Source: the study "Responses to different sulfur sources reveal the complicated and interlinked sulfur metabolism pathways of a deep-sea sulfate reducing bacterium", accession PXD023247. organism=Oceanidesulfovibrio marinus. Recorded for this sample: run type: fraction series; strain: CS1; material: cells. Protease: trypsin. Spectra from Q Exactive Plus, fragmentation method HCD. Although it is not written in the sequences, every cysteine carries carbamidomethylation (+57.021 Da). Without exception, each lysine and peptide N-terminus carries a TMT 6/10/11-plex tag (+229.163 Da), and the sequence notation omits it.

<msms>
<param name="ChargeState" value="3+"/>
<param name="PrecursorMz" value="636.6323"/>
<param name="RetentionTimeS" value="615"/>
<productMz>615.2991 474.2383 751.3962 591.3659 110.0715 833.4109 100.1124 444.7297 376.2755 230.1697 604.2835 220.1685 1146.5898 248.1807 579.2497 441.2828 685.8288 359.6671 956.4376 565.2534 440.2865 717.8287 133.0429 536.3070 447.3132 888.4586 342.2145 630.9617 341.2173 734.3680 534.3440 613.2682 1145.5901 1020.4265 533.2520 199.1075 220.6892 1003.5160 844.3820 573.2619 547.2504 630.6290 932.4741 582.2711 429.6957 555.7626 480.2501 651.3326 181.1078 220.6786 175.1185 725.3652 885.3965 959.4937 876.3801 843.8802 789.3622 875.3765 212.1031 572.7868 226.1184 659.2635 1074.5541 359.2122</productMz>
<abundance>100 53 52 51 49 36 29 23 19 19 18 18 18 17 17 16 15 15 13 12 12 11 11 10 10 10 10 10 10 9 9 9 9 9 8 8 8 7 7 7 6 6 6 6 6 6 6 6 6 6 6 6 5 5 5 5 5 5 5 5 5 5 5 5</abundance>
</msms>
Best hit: EDPM(+15.99)ACAHCGSAK, probability 0.99
Modified residues: oxidation on M4 | Chemical formula: C71[13C]8H128N20[15N]2O26S3 | Calculated mass: 1906.8741 Da | Mass error: +0.5 ppm | Share of listed intensity explained: 59% | Bond coverage: 10 of 12 | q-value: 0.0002 | Source protein: Valine--tRNA ligase (valS, A0ABX6NJ08) | Position in protein: 438-450 | Organism: Oceanidesulfovibrio marinus | Neutral mass: 1906.875 Da
Fragment matches:
615.2991  precursor-CH4SO+++
474.2383  b2+
751.3962  y5+
591.3659  y4+
110.0715  Imm-H
444.7297  y6++
376.2755  y1+
230.1697  tag ion
579.2497  b8++
685.8288  y11-CH4SO++
956.4376  b7-CH4SO+
717.8287  y11++
133.0429  Imm-C(cam)
447.3132  y2+
888.4586  y6+
630.9617  precursor-NH3+++
734.3680  y5-NH3+
534.3440  y3+
1020.4265  b7+
630.6290  precursor-H2O+++
480.2501  y7++
725.3652  b5-CH4SO+
885.3965  b6-CH4SO+
959.4937  y7+
789.3622  b5+
659.2635  b9++
359.2122  b1+